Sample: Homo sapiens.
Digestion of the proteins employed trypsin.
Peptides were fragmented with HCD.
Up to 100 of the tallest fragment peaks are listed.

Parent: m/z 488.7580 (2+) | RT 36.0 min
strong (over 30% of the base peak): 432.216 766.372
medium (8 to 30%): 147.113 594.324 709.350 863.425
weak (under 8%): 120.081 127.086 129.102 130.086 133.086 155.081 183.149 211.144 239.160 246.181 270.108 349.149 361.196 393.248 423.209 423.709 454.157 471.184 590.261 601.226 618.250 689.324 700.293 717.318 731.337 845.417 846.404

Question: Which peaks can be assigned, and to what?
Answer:
ion	m/z
y8(2+)	432.216
y7	766.372
y8	863.425
y6	709.350
y5	594.324
y1	147.113
PGN[Deamidated]SNF internal	618.250
a2	183.149
y1-NH3	130.086
PG internal	155.081
PGN[Deamidated] internal	270.108
y1-H2O	129.102
imm. F	120.081
y2	246.181
PGN[Deamidated]SN internal	471.184
b2	211.144
PG-CO internal	127.086
b7	731.337
y3	393.248
SNF internal	349.149
y8-H2O	845.417
y8-H2O(2+) iso1	423.709
y8-NH3	846.404
y8-H2O(2+)	423.209

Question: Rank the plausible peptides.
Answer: IPGN[Deamidated]SNFVK
How sure: 98%

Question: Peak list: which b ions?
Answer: b2 and b7.

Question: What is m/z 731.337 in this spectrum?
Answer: mz=731.337; ion=b7; description=the first 7 residues (IPGNSNF), charge 1+